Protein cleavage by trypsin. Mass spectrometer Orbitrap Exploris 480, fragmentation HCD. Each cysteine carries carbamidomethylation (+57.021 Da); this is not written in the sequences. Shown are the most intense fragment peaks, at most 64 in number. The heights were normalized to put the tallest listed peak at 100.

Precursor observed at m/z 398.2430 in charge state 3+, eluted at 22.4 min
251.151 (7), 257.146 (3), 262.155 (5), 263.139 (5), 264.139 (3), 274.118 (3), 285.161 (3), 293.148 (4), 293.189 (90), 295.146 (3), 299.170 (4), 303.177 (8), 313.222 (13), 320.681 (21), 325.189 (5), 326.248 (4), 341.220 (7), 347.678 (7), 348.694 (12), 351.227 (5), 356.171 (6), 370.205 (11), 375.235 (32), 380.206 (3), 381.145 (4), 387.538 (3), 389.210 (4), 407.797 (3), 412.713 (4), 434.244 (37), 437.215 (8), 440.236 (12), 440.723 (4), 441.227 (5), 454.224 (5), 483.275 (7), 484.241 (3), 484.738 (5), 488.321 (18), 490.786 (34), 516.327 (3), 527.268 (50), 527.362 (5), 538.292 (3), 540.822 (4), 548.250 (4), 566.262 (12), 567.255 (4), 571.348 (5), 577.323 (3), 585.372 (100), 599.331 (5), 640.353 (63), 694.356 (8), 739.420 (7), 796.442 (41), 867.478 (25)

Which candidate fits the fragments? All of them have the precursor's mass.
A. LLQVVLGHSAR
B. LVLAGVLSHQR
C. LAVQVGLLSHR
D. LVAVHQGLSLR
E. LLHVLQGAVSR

LVLAGVLSHQR, candidate B.

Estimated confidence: 0.99
Assignments:
  264.139 y_4++
  303.177 y_2
  320.681 y_5++
  326.248 b_3
  341.220 internal-VLAG
  434.244 y_8++
  440.236 y_3
  490.786 y_9++
  527.268 y_4
  640.353 y_5
  739.420 y_6
  796.442 y_7
  867.478 y_8